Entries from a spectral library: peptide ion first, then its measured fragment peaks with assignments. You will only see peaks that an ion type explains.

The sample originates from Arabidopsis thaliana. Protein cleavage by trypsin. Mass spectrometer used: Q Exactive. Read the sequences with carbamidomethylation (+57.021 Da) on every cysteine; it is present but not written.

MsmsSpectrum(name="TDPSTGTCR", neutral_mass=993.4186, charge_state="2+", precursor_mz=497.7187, msms={131.0820: (5, "TG-28 internal"), 141.0660: (2, "TG-18 internal"), 157.0980: (21, "PS-28 internal"), 158.0930: (2, "y1-17"), 159.0770: (7, "TG internal"), 167.0820: (7, "PS-18 internal"), 175.1200: (12, "y1"), 185.0930: (23, "PS internal"), 189.0880: (30, "a2"), 217.0830: (26, "b2"), 288.6330: (11, "y5-18^2"), 318.1250: (4, "y2-17"), 332.1480: (2, "y6-18^2"), 380.6760: (5, "y7-18^2"), 389.6810: (55, "y7^2"), 436.1990: (4, "y3"), 493.2210: (29, "y4"), 559.2380: (3, "b6"), 576.2560: (4, "y5-18"), 577.2470: (2, "y5-17"), 594.2690: (67, "y5"), 663.2870: (10, "y6-18"), 681.3020: (100, "y6"), 760.3430: (4, "y7-18"), 761.3330: (5, "y7-17"), 778.3550: (84, "y7")})
Probability correct: 99%

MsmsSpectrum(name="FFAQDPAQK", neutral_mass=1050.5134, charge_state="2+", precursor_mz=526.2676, msms={120.0820: (100, "imm F"), 129.1030: (22, "y1-18"), 130.0870: (8, "y1-17"), 147.1140: (15, "y1"), 257.1630: (4, "y2-18"), 258.1460: (7, "y2-17"), 267.1510: (42, "a2"), 275.1730: (6, "y2"), 295.1460: (13, "b2"), 297.1570: (9, "PAQ internal"), 315.1320: (4, "AQD internal"), 346.2100: (3, "y3"), 412.1850: (4, "AQDP internal"), 426.2390: (3, "y4-17"), 443.2640: (50, "y4"), 558.2920: (8, "y5"), 669.3250: (6, "y6-17"), 686.3510: (7, "y6"), 757.3900: (34, "y7"), 904.4590: (6, "y8")})
Probability correct: 99%